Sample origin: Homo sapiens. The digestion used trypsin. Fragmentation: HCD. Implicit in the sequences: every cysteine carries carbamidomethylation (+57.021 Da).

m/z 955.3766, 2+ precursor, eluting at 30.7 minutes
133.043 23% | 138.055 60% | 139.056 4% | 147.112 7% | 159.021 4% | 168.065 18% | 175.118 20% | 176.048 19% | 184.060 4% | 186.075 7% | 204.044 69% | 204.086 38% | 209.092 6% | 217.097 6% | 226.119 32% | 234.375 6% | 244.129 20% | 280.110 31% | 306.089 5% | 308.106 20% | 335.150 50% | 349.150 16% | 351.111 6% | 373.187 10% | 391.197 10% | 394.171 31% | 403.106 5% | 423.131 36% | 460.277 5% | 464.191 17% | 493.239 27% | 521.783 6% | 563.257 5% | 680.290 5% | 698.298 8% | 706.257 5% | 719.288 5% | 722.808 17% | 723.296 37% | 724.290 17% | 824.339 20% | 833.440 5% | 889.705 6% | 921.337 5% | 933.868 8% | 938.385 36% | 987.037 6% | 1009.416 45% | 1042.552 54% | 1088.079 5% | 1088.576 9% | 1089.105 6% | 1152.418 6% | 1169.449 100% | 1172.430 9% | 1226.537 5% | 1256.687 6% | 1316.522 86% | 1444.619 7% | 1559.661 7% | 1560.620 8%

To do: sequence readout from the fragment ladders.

The precursor ion (m/z 955.3766, charge 2+) has a neutral mass of 1908.739 Da.

The y series is read from the C-terminus and starts from water plus a proton (19.018):
y1 175.118: +156.100 = R
y2 335.150: +160.032 = C(+57.02)
y3 464.191: +129.041 = E
y4 563.257: +99.066 = V
y5 723.296: +160.039 = C(+57.02)
y6 824.339: +101.043 = T
y7 938.385: +114.046 = N
y8 1009.416: +71.031 = A
y9 1169.449: +160.033 = C(+57.02)
y10 1316.522: +147.073 = F
y11 1444.619: +128.097 = K
y12 1559.661: +115.042 = D
Delta (MH+ - last y): 350.08 = an unresolved gap

b fragments, read from the N-terminus, starting with one proton (1.007):
b1 204.044: +203.037 = C(+57.02) with the terminal +43.01
b2 351.111: +147.067 = F

The sequence assigned to this spectrum is [+43.0058]-CFDKFCANTCVECR, and its computed mass is 1908.738 Da.

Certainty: very strong
Annotation:
133.043,imm(C(cam))
175.118,y1
176.048,a1
204.044,b1
244.129,DK internal
280.110,FC-CO internal
308.106,FC internal
335.150,y2
351.111,b2
391.197,FDK internal
464.191,y3
563.257,y4
706.257,y5-NH3
722.808,y11++
723.296,y5
724.290,b5-NH3
824.339,y6
938.385,y7
1009.416,y8
1152.418,y9-NH3
1169.449,y9
1316.522,y10
1444.619,y11
1559.661,y12